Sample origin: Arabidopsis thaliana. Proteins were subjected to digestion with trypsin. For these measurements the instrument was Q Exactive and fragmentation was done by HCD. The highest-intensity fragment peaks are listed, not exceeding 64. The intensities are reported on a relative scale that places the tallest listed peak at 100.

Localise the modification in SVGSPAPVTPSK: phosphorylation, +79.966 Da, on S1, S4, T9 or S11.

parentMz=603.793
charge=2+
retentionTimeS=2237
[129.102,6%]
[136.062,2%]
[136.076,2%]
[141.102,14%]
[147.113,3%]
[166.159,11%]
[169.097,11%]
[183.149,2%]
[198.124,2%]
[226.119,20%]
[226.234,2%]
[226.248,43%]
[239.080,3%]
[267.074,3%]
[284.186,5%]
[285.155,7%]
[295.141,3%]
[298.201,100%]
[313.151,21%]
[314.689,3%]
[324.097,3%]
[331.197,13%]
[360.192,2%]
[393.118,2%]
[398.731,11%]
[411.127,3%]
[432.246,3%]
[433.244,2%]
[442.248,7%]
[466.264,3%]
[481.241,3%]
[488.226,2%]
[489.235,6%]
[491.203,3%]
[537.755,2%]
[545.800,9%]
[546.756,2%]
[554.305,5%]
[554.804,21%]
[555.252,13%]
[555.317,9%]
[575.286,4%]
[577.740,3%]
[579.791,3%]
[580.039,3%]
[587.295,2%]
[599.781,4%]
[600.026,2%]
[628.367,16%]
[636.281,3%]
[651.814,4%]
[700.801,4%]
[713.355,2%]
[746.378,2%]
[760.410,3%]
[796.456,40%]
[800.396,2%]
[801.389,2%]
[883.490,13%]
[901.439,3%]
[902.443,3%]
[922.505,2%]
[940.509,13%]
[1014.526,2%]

Localized to S1: S[Phospho]VGSPAPVTPSK. y9++ at 442.248, y9 at 883.490 and y10 at 940.509 will fit S1 but will not fit S4. There is a fit between y6 at 628.367, y8 at 796.456 and y10 at 940.509 and S1, and none between y6 at 628.367, y8 at 796.456 and y10 at 940.509 and T9. y6 at 628.367, y8 at 796.456 and y10 at 940.509 can be explained by S1 but not by S11.

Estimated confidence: almost certain
Matched peaks:
* 796.456 = y8
* 313.151 = b4-H3PO4
* 554.804 = precursor-H3PO4++
* 226.119 = b3-H3PO4
* 628.367 = y6
* 940.509 = y10
* 883.490 = y9
* 331.197 = y3
* 169.097 = b2-H3PO4
* 398.731 = y8++
* 442.248 = y9++
* 129.102 = y1-H2O
* 432.246 = y4
* 267.074 = b2
* 239.080 = a2
* 324.097 = b3
* 147.113 = y1
* 481.241 = b6-H3PO4
* 466.264 = int PAPVT
* 411.127 = b4
* 314.689 = y6++
* 433.244 = y9-H2O++
* 393.118 = b4-H2O
* 922.505 = y10-H2O